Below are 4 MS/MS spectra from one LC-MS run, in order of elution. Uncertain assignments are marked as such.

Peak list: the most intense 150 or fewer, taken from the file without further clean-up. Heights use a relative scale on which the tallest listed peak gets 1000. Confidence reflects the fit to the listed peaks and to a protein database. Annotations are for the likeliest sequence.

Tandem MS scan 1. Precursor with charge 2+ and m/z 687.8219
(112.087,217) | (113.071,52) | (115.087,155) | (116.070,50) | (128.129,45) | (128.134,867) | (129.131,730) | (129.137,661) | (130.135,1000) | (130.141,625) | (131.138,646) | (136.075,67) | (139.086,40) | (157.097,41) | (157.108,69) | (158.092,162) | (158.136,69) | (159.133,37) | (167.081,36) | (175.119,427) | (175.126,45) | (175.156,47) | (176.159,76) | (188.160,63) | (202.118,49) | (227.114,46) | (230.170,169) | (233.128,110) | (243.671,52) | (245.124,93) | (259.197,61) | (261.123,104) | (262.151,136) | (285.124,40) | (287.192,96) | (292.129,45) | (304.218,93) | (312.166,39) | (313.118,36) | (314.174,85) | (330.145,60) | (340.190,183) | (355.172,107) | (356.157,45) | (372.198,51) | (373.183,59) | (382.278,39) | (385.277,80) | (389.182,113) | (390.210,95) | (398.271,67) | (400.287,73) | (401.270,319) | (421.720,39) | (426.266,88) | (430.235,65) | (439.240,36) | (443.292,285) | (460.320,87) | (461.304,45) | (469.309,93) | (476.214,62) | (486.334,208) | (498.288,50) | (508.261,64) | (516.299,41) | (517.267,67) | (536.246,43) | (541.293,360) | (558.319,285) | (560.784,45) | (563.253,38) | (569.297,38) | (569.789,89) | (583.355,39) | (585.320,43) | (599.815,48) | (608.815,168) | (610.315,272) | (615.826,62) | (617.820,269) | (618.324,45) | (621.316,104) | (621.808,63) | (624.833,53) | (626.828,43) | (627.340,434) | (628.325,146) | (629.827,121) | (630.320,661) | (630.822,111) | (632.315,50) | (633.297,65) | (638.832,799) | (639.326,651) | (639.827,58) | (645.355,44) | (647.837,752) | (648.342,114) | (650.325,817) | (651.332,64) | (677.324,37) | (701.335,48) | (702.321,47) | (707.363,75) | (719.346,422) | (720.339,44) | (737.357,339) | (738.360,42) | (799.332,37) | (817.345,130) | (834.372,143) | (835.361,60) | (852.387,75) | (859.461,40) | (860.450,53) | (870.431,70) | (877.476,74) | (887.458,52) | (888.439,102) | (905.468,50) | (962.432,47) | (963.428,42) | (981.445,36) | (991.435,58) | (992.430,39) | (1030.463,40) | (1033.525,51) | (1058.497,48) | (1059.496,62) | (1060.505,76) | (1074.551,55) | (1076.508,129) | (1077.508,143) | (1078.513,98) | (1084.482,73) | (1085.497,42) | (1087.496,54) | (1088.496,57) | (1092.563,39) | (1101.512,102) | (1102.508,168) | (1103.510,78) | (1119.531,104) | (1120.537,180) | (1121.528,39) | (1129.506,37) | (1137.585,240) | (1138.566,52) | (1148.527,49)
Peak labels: 175.119 y1 +R, 262.151 y2 +S, 390.210 y3 +Q, 650.325 y5 +PY, 287.192 b1 +(tmt)-G, 443.292 b2 +R, 558.319 b3 +D, 157.108 y1-H2O, 158.092 y1-NH3, 245.124 y2-NH3, 372.198 y3-H2O, 373.183 y3-NH3, 536.246 y4-NH3, 632.315 y5-H2O, 633.297 y5-NH3, 719.346 y6-H3PO4, 834.372 y7-H3PO4, 426.266 b2-NH3, 541.293 b3-NH3, 627.340 b4-H3PO4, 314.174 b4-H3PO4^2, 887.458 b6-H3PO4, 508.261 b7-H3PO4^2, 259.197 a1, 638.832 precursor-H3PO4^2, 389.182 int PYQ, 476.214 int PYQS, 112.087 imm. R-NH3, 136.075 imm. Y, 230.170 cleaved tag, 128.129 tag reporter, 128.134 tag reporter, 129.131 tag reporter, 129.137 tag reporter, 130.135 tag reporter, 130.141 tag reporter, 131.138 tag reporter, 651.332 y5 M+1
Interpretation: (tmt)-GRDS(ph)PYQSR (0.99)
Chemical formula: C51[13C]4H89N17[15N]O21P | Error: +0.0 ppm | Source protein: Serine/arginine-rich splicing factor 9 (SRSF9, Q13242) | Measured neutral mass: 1373.629 Da | Residues whose order the peaks leave open: P5-Y6

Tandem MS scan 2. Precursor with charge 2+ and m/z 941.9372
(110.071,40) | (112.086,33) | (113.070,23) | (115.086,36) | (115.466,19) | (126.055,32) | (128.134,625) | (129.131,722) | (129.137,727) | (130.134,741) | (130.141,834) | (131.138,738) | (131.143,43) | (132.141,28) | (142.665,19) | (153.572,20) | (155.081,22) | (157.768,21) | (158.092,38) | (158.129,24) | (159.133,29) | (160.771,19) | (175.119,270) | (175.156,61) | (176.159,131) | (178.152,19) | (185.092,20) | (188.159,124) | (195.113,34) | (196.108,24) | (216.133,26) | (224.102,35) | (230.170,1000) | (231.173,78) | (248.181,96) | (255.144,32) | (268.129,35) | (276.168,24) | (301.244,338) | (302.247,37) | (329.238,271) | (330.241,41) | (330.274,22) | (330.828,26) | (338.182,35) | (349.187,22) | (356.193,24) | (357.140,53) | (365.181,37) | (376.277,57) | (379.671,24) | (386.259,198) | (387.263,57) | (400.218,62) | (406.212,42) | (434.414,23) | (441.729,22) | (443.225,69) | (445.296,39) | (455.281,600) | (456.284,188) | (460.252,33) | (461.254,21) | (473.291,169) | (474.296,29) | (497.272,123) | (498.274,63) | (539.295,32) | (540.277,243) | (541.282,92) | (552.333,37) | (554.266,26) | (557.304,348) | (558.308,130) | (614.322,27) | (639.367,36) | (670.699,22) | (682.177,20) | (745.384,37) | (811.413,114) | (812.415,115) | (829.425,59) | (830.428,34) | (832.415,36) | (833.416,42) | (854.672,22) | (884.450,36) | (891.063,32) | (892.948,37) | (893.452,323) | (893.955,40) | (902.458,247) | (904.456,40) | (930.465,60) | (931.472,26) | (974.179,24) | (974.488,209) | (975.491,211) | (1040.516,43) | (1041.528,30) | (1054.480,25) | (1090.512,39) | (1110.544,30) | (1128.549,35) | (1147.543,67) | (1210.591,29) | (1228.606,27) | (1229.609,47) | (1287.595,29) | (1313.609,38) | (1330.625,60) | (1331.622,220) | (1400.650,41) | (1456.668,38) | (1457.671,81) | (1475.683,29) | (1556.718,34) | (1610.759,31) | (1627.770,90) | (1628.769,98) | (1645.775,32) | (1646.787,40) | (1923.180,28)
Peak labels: 175.119 y1 +R, 276.168 y2 +T, 460.252 y4 +PS, 557.304 y5 +P, 745.384 y7 +ST, 832.415 y8 +S, 974.488 y10 +AA, 1330.625 y14, 329.238 b1 +(tmt)-V, 386.259 b2 +G, 158.092 y1-NH3, 443.225 y4-NH3, 539.295 y5-H2O, 540.277 y5-NH3, 1456.668 y16-H3PO4, 455.281 b3-H3PO4, 552.333 b4-H3PO4, 639.367 b5-H3PO4, 811.413 b7-H3PO4, 1040.516 b10-H3PO4, 1228.606 b12-H3PO4, 301.244 a1, 892.948 precursor-H3PO4^2, 357.140 int PSGD, 112.086 imm. R-NH3, 230.170 cleaved tag, 128.134 tag reporter, 129.131 tag reporter, 129.137 tag reporter, 130.134 tag reporter, 130.141 tag reporter, 131.138 tag reporter, 131.143 tag reporter, 132.141 tag reporter M+1, 231.173 cleaved tag M+1, 302.247 a1 M+1, 330.241 b1 M+1, 387.263 b2 M+1, 456.284 b3-H3PO4 M+1, 461.254 y4 M+1, 541.282 y5-NH3 M+1, 558.308 y5 M+1, 812.415 b7-H3PO4 M+1, 975.491 y10 M+1, 1041.528 b10-H3PO4 M+1
Interpretation: (tmt)-VGS(ph)PSGDAASSTPPSTR (0.98)
Chemical formula: C71[13C]4H125N21[15N]O32P | Error: -3.9 ppm | Source protein: DNA-directed DNA/RNA polymerase mu (POLM, Q9NP87) | Measured neutral mass: 1881.860 Da | Residues whose order the peaks leave open: P4-D7, S11-T12, P14-S15

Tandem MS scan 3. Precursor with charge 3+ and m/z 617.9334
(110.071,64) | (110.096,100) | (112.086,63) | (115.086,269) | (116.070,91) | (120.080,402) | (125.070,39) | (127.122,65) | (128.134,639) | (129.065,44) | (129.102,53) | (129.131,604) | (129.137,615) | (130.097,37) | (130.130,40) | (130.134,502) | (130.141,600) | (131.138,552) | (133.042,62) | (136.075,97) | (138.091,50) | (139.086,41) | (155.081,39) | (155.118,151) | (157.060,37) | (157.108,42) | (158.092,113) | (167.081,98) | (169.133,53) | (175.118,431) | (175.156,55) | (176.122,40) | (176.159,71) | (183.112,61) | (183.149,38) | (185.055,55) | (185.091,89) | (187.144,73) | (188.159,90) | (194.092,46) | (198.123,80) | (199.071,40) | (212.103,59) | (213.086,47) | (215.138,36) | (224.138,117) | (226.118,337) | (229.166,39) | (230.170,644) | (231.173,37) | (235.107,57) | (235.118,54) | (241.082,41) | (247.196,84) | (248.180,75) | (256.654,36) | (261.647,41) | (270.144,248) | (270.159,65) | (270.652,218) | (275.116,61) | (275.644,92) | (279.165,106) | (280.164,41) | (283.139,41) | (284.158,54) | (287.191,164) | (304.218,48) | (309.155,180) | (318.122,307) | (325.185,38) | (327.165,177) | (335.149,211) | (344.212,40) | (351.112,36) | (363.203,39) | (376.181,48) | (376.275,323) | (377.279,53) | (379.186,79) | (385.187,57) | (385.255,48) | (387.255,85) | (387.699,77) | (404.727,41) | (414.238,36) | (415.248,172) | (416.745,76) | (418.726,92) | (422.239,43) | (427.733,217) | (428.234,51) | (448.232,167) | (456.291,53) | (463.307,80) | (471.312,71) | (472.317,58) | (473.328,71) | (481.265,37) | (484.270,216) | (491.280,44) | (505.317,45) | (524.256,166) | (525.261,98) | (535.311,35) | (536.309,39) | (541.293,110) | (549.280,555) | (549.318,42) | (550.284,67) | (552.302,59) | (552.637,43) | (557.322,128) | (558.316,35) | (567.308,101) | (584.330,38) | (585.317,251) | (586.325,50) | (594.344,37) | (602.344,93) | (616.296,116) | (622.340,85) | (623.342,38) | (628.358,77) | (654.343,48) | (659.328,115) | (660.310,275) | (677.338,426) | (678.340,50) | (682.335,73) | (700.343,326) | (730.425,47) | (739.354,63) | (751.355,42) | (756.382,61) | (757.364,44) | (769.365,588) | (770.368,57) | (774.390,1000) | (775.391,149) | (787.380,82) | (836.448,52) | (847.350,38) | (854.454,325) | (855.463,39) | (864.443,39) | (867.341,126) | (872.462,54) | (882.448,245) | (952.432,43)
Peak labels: 175.118 y1 +R, 335.149 y2 +C(cam), 448.232 y3 +I, 549.280 y4 +T, 677.338 y5 +Q, 774.390 y6 +P, 387.699 y6^2, 287.191 b1 +(tmt)-G, 415.248 b2 +Q, 157.108 y1-H2O, 158.092 y1-NH3, 318.122 y2-NH3, 659.328 y5-H2O, 660.310 y5-NH3, 756.382 y6-H2O, 757.364 y6-NH3, 379.186 y6-NH3^2, 484.270 b3-H3PO4, 585.317 b4-H3PO4, 700.343 b5-H3PO4, 867.341 b6-H3PO4, 387.255 a2, 309.155 int PQT-H2O, 327.165 int PQT, 112.086 imm. R-NH3, 133.042 imm. C(cam), 230.170 cleaved tag, 127.122 tag reporter, 128.134 tag reporter, 129.131 tag reporter, 129.137 tag reporter, 130.130 tag reporter, 130.134 tag reporter, 130.141 tag reporter, 131.138 tag reporter, 176.122 y1 M+1, 231.173 cleaved tag M+1, 550.284 y4 M+1, 586.325 b4-H3PO4 M+1, 678.340 y5 M+1, 775.391 y6 M+1
Interpretation: (tmt)-GQS(ph)TDS(ph)LPQTIC(cam)R (0.80); alternatively (tmt)-GQST(ph)DS(ph)LPQTIC(cam)R (0.15)
These differ only in where the modification sits.
Source protein: FERM domain-containing protein 6 (FRMD6, Q96NE9) | Measured neutral mass: 1850.778 Da

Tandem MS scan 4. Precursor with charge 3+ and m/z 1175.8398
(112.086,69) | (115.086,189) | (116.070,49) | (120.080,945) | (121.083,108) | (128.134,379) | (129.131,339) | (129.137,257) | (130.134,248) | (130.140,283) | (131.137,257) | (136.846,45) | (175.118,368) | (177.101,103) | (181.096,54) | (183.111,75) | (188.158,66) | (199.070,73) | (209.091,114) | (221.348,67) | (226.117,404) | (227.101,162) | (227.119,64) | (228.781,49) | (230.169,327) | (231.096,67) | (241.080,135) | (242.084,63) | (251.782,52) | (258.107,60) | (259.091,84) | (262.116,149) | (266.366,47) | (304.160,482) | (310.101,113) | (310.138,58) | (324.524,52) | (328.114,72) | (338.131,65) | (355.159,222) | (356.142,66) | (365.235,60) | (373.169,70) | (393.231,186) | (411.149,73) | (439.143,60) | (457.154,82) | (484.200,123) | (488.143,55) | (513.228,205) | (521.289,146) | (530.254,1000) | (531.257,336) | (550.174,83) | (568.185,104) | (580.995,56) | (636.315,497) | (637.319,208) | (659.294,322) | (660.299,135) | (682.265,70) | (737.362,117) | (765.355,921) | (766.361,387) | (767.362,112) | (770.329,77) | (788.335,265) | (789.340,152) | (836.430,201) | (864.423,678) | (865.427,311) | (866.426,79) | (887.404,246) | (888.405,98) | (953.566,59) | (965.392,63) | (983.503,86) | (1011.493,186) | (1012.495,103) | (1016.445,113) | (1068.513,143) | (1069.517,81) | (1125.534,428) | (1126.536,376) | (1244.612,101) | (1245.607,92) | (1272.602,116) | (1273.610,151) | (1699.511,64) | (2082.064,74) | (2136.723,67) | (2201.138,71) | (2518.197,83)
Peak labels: 175.118 y1 +R, 304.160 y2 +E, 530.254 y4 +PE, 659.294 y5 +E, 788.335 y6 +E, 887.404 y7 +V, 1016.445 y8 +E, 393.231 b1 +(tmt)-Y, 521.289 b2 +Q, 636.315 b3 +D, 765.355 b4 +E, 864.423 b5 +V, 1011.493 b6 +F, 1068.513 b7 +G, 1125.534 b8 +G, 1272.602 b9 +F, 513.228 y4-NH3, 770.329 y6-H2O, 365.235 a1, 737.362 a4, 836.430 a5, 983.503 a6, 1244.612 a9, 209.091 int EP-H2O, 226.117 int PQ, 227.101 int EP, 231.096 int TE, 241.080 int EE-H2O, 258.107 int QE, 259.091 int EE, 262.116 int FGG, 338.131 int EEP-H2O, 355.159 int EPQ, 356.142 int EEP, 484.200 int EPQE, 112.086 imm. R-NH3, 120.080 imm. F, 230.169 cleaved tag, 128.134 tag reporter, 129.131 tag reporter, 129.137 tag reporter, 130.134 tag reporter, 130.140 tag reporter, 131.137 tag reporter, 121.083 imm. F M+1, 227.119 int PQ M+1, 531.257 y4 M+1, 637.319 b3 M+1, 660.299 y5 M+1, 766.361 b4 M+1, 767.362 b4 M+2, 789.340 y6 M+1, 865.427 b5 M+1, 866.426 b5 M+2, 888.405 y7 M+1, 1012.495 b6 M+1, 1069.517 b7 M+1, 1126.536 b8 M+1, 1245.607 a9 M+1, 1273.610 b9 M+1
Interpretation: (tmt)-YQDEVFGGFVTEPQEES(ph)EEEVEEPEER (0.80); alternatively (tmt)-YQDEVFGGFVT(ph)EPQEESEEEVEEPEER (0.20)
These differ only in where the modification sits.
Source protein: Ras GTPase-activating protein-binding protein 1 (G3BP1, Q13283) | Measured neutral mass: 3524.498 Da

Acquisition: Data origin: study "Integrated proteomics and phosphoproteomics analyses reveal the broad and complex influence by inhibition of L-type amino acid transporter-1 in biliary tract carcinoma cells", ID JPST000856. Material from Homo sapiens was analysed. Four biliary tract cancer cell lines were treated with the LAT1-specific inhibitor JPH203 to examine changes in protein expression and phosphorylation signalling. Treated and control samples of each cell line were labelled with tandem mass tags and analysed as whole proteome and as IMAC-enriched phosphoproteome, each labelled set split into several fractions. Sample details: strain: KKU-213; material: biliary tract cancer cells; extract: IMAC phosphopeptide enrichment. Digest: trypsin. The mass spectrometer was Q Exactive.